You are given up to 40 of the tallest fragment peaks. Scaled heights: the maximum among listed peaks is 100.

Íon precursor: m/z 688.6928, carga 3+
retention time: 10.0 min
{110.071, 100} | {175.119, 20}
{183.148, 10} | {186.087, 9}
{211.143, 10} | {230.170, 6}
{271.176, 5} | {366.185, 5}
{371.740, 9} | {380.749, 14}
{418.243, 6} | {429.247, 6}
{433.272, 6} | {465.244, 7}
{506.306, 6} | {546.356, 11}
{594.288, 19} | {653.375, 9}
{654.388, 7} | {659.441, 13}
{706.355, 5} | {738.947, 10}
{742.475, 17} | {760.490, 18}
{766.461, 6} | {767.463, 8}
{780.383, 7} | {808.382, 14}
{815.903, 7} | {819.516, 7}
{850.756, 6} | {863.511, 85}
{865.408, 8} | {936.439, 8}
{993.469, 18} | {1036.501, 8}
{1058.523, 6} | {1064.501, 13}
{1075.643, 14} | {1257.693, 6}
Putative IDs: {"[+304.2071]-C[+57.0215]EVN[+0.9840]GAGAHPLFAFLR": "confident"}
PTMs: a TMTpro tag on the N-terminus, carbamidomethylation on C1 and deamidation on N4
Molecular formula: C87[13C]7H143N23[15N]2O25S
Precursor mass error: -0.8 ppm
Intensity explained: 69%
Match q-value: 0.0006
From protein: Glutathione peroxidase 1 (GPX1, P07203)
Protein positions: 115-130
Observed mass: 2063.057 Da
Order not fixed by the main ion series: V3-N4, A13-L15
Fragment annotation: 175.12 is y1, 506.31 is y4, 653.38 is y5, 766.46 is y6, 863.51 is y7, 465.24 is b1, 594.29 is b2, 808.38 is b4, 865.41 is b5, 936.44 is b6, 993.47 is b7, 1064.50 is b8, 706.36 is b11^2, 271.18 is y2-NH3, 418.24 is y3-NH3, 780.38 is a4, 1036.50 is a8, 183.15 is PL-CO internal, 186.09 is GAG internal, 211.14 is PL internal, 429.25 is PLFA internal, 110.07 is H immonium

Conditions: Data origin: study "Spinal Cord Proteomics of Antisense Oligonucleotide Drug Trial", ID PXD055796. Biological source: Homo sapiens. Sample details: run type: fraction series; material: spinal cord tissue; extract: high-pH reversed-phase peptide fraction; fraction: 06. Digestion enzyme: trypsin. Spectra were acquired by HCD fragmentation; the instrument was Orbitrap Astral.